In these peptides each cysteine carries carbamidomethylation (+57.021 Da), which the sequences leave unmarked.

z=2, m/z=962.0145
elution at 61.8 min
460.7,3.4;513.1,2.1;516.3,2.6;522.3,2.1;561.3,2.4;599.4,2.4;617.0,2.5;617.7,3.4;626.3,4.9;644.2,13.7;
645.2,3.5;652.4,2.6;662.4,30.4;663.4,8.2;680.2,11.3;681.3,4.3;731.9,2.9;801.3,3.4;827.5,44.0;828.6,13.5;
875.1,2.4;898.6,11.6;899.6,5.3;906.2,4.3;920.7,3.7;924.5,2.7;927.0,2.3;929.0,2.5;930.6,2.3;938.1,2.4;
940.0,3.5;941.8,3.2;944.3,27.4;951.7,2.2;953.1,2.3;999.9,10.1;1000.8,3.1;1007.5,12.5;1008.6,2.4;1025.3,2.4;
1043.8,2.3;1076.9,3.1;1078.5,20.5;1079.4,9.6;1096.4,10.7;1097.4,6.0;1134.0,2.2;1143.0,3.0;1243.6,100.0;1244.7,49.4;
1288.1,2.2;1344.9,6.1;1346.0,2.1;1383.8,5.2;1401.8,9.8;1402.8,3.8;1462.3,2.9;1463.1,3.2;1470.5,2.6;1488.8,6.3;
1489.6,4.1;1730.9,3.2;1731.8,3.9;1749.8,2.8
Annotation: [(516.3, "y4+"), (827.5, "y7+"), (898.6, "y8+"), (999.9, "y9+"), (1243.6, "y11+"), (1344.9, "y12+"), (1401.8, "y13+"), (1488.8, "y14+"), (522.3, "b5+"), (680.2, "b7+"), (924.5, "b9+"), (1025.3, "b10+"), (1096.4, "b11+"), (599.4, "y5-H2O+"), (1383.8, "y13-H2O+"), (561.3, "b6-H2O+"), (662.4, "b7-H2O+"), (1007.5, "b10-H2O+"), (1078.5, "b11-H2O+"), (652.4, "a7+"), (953.1, "precursor-H2O++"), (663.4, "b7-H2O+ M+1"), (681.3, "b7+ M+1"), (828.6, "y7+ M+1"), (899.6, "y8+ M+1"), (1000.8, "y9+ M+1"), (1008.6, "b10-H2O+ M+1"), (1079.4, "b11-H2O+ M+1"), (1097.4, "b11+ M+1"), (1244.7, "y11+ M+1"), (1346.0, "y12+ M+1"), (1402.8, "y13+ M+1"), (1489.6, "y14+ M+1")]
Likeliest peptide: SSFLSGTPFTAPITEVLR (prob. 99%)
Modifications: none
Chemical formula: C88H139N21O27
Precursor error: -0.3 ppm
Precursor neutral mass: 1922.014 Da

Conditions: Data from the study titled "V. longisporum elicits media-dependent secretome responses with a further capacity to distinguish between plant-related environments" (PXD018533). The sample comes from Verticillium longisporum. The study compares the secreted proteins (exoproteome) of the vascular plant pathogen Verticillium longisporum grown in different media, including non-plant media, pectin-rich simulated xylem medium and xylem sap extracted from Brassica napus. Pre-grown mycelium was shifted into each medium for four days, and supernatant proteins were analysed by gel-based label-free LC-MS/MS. Protease used: trypsin. Fragment spectra were generated by CID and measured on LTQ Orbitrap Velos. Fragment m/z values are accurate only to about 0.5.